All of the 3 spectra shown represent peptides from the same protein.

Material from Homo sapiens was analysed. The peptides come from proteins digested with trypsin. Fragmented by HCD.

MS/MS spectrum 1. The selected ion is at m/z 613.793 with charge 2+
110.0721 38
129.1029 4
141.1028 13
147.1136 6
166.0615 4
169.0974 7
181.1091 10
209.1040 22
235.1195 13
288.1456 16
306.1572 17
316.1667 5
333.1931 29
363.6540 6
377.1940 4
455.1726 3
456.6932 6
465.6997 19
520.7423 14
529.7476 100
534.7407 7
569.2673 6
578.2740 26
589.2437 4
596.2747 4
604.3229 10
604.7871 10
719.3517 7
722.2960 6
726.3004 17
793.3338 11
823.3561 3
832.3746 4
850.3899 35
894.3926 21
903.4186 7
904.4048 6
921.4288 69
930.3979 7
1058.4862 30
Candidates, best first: {"APHAMDRDWK": "almost certain, 99%"}
Peak annotations: 110.0721 (immonium H), 129.1029 (y1-H2O), 141.1028 (a2), 147.1136 (y1), 169.0974 (b2), 181.1091 (internal HA-CO), 209.1040 (internal HA), 235.1195 (internal PH), 288.1456 (b3-H2O), 306.1572 (b3), 316.1667 (y2-NH3), 333.1931 (y2), 377.1940 (b4), 455.1726 (internal HAMD), 520.7423 (y8-H2O^2+), 529.7476 (y8^2+), 569.2673 (y9-H2O^2+), 578.2740 (y9^2+), 604.3229 (y4), 604.7871 (p-H2O^2+), 719.3517 (y5), 832.3746 (y6-H2O), 850.3899 (y6), 894.3926 (b8), 903.4186 (y7-H2O), 904.4048 (y7-NH3), 921.4288 (y7), 1058.4862 (y8)

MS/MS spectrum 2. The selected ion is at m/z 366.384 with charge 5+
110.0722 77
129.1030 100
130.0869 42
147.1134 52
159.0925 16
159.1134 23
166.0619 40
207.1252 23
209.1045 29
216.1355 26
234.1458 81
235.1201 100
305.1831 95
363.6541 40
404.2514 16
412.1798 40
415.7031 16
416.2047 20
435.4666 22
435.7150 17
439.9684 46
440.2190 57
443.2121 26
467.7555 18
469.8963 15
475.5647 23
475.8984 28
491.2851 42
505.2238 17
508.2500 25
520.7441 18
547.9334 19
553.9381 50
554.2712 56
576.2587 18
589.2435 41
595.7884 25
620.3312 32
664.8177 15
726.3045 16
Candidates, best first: {"APHAMDRDWKESVASK": "almost certain, 99%"}
Peak annotations: 110.0722 (immonium H), 129.1030 (y1-H2O), 130.0869 (y1-NH3), 147.1134 (y1), 159.0925 (immonium W), 207.1252 (internal PH-CO), 209.1045 (internal HA), 216.1355 (y2-H2O), 234.1458 (y2), 235.1201 (internal PH), 305.1831 (y3), 404.2514 (y4), 467.7555 (y8^2+), 491.2851 (y5), 508.2500 (y13^3+), 553.9381 (y14^3+), 554.2712 (y14^3+ M+1), 595.7884 (b10-H2O^2+), 620.3312 (y6)

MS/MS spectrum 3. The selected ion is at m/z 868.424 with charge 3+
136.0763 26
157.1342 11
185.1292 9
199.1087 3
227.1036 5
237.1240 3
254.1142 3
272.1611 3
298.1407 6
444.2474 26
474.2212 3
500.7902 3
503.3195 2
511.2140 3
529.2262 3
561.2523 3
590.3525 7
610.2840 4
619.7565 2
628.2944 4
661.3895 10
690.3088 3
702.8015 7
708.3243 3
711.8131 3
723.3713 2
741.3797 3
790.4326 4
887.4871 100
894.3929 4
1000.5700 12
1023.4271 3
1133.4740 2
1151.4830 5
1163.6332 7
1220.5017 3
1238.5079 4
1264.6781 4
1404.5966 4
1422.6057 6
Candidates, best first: {"ALSSDSFGEEQSTTYLPEASGSVLK": "almost certain, 99%"}
Peak annotations: 136.0763 (immonium Y), 157.1342 (a2), 185.1292 (b2), 199.1087 (internal PE-CO), 227.1036 (internal PE), 272.1611 (b3), 298.1407 (internal PEA), 444.2474 (y9^2+), 474.2212 (b5), 500.7902 (y10^2+), 503.3195 (y5), 529.2262 (internal PEASGS), 561.2523 (b6), 590.3525 (y6), 661.3895 (y7), 690.3088 (b7-H2O), 708.3243 (b7), 790.4326 (y8), 887.4871 (y9), 894.3929 (b9), 1000.5700 (y10), 1023.4271 (b10), 1133.4740 (b11-H2O), 1151.4830 (b11), 1163.6332 (y11), 1220.5017 (b12-H2O), 1238.5079 (b12), 1264.6781 (y12), 1422.6057 (b14-H2O)

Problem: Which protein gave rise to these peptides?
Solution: Cell division cycle protein 20 homolog B (CDC20B, Q86Y33).

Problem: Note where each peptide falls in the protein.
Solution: ALSSDSFGEEQSTTYLPEASGSVLK (84-108), APHAMDRDWK (145-154), APHAMDRDWKESVASK (145-160).

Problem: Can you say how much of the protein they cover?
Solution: 41 of its 519 residues (8%).